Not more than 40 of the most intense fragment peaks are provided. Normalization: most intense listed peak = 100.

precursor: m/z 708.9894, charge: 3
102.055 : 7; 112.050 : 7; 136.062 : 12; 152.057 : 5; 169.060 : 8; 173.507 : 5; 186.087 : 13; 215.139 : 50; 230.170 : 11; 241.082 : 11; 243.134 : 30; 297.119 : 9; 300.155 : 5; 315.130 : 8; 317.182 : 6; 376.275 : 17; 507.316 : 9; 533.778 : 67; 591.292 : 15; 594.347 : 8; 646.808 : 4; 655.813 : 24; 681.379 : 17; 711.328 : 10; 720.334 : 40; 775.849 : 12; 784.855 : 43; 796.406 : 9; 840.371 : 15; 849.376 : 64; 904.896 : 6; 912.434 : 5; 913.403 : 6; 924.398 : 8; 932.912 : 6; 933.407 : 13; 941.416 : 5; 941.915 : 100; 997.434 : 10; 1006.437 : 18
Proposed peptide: LEGQEEEEDNRDSSMK(tmt) (prob. 0.99)
PTMs: a TMT 6/10/11-plex tag on K16
Calculated monoisotopic mass: 2123.9480 Da
Cleavages seen: 14 of 15
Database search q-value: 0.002
Source protein: Chromogranin-A (CHGA, P10645)
Position in protein: 358-373
Measured neutral mass: 2123.946 Da
Ion assignments:
m/z 376.275: y1 +K(tmt)
m/z 507.316: y2 +M
m/z 594.347: y3 +S
m/z 681.379: y4 +S
m/z 796.406: y5 +D
m/z 533.778: y7^2 +NR
m/z 591.292: y8^2 +D
m/z 655.813: y9^2 +E
m/z 720.334: y10^2 +E
m/z 784.855: y11^2 +E
m/z 849.376: y12^2 +E
m/z 913.403: y13^2 +Q
m/z 941.915: y14^2 +G
m/z 1006.437: y15^2 +E
m/z 243.134: b2 +LE
m/z 300.155: b3 +G
m/z 646.808: y9-18^2
m/z 711.328: y10-18^2
m/z 775.849: y11-18^2
m/z 840.371: y12-18^2
m/z 904.896: y13-17^2
m/z 932.912: y14-18^2
m/z 933.407: y14-17^2
m/z 997.434: y15-18^2
m/z 215.139: a2
m/z 186.087: GQ internal
m/z 297.119: EGQ-18 internal
m/z 315.130: EGQ internal
m/z 102.055: Imm-E
m/z 230.170: whole tag

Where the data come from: In terms of species, the sample is from Homo sapiens. Recorded for this sample: material: pituitary tumour tissue; clinical group: non-functioning pituitary tumour; extract: TiO2 phosphopeptide enrichment; tmt channels: non-invasive/non-recurrent (126), invasive (127, 129), recurrent (130); fraction: bRPLC fraction 10. Peptides were generated by digestion with trypsin. Tandem mass spectra were obtained on LTQ Orbitrap by means of HCD fragmentation.